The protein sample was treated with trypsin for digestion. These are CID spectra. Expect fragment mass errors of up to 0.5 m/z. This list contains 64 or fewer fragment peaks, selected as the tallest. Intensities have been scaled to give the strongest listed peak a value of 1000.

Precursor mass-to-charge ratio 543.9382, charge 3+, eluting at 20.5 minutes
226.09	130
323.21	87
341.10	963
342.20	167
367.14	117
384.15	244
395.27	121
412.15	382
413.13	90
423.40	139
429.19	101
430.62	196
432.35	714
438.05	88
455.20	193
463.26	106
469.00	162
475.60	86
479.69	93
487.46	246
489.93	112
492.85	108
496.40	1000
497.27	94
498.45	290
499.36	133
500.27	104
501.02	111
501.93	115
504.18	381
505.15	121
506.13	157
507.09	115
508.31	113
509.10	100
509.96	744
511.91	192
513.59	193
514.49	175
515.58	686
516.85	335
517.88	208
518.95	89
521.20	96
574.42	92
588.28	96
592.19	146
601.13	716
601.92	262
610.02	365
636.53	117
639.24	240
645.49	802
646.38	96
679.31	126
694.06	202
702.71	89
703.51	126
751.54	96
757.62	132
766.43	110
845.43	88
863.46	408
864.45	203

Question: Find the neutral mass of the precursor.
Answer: That works out to 1628.793 Da: (m/z − 1.00728) × 3.

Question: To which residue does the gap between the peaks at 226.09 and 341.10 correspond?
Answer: The observed gap, 115.01, agrees with the residue mass of aspartate (D), 115.03.

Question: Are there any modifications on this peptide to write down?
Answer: Yes, list cyclisation to pyroglutamate on the N-terminus.

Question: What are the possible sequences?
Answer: [Gln->pyro-Glu]-QNDAQVKPSSHNPPK (confidence 0.99)

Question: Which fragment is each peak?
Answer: b2+ = 226.09 | y3-H2O+ = 323.21 | b3+ = 341.10 | b4+ = 412.15 | b4+ M+1 = 413.13 | y8++ = 432.35 | y4+ = 455.20 | y9++ = 496.40 | b11++ = 588.28 | y11++ = 610.02 | b6+ = 639.24 | y12++ or b12++ = 645.49 | y6+ = 679.31 | b13++ or y13-H2O++ = 694.06 | y7+ = 766.43 | y8+ = 863.46

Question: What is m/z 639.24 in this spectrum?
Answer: That's b6+ at m/z 639.24, in other words the first 6 residues (QNDAQV), charge 1+.

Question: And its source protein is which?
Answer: E3 ubiquitin-protein ligase UHRF2 (Uhrf2, Q7TMI3, Mus musculus), residues 85 to 99.